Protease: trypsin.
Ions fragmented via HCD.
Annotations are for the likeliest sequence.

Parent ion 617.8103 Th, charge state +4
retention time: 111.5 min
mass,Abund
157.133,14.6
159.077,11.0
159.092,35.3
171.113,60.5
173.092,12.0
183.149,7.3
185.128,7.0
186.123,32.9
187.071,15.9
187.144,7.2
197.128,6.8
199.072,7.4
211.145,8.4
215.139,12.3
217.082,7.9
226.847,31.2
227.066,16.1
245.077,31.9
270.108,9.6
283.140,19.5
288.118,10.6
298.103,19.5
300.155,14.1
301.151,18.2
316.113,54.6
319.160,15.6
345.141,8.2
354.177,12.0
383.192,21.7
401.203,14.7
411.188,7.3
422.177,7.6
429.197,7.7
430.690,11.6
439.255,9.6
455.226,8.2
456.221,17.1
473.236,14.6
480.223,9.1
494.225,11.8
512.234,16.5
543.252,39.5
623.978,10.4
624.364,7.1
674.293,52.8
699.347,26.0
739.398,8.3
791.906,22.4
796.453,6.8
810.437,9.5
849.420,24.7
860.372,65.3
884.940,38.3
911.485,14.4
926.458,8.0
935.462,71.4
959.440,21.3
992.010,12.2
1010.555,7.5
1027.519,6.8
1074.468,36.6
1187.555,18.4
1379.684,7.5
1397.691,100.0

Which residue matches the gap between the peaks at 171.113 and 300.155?
Taking the difference yields 129.042, in agreement with glutamate (E), residue mass 129.043.

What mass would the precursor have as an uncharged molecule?
Computed: 2467.212 Da. Method: (m/z − 1.00728) × 4.

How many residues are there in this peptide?
It has 23 residues.

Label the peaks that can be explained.
int(AL-CO) = 157.133; int(DA-CO) = 159.077; imm. W = 159.092; b2 = 171.113; int(TA) = 173.092; int(PL-CO) = 183.149; int(AL) = 185.128; int(GK) = 186.123; int(DA) = 187.071; int(LT-CO) = 187.144; int(LT-H2O) = 197.128; int(PL) = 211.145; int(LT) = 215.139; int(ED-CO) = 217.082; int(ED-H2O) = 227.066; int(ED) = 245.077; int(TAD-H2O) = 270.108; int(TAD) = 288.118; int(EDA-H2O) = 298.103; b3 = 300.155; y3-H2O = 301.151; int(EDA) = 316.113; y3 = 319.160; int(TADG) = 345.141; int(DALT) = 401.203; y7-NH3++ = 422.177; int(IEDA) = 429.197; y7++ = 430.690; int(PLLD) = 439.255; y4 = 456.221; y8++ = 480.223; y5 = 543.252; y17+++ = 623.978; y6 = 674.293; y12++ = 699.347; y14++ = 791.906; y15++ = 849.420; y7 = 860.372; y16++ = 884.940; y17-H2O++ = 926.458; y17++ = 935.462; y8 = 959.440; y18++ = 992.010; y19++ = 1027.519; y9 = 1074.468; y10 = 1187.555; y12-H2O = 1379.684; y12 = 1397.691

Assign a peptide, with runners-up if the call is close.
GIEDALTADGKPLLDVWMSHGDK [almost certain]

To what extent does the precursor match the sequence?
Calc. m/z 617.8086, error +2.7 ppm.

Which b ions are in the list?
b2 and b3.

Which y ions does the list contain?
y3, y4, y5, y6, y7, y8, y9, y10, y12, y14, y15, y16, y17, y18 and y19.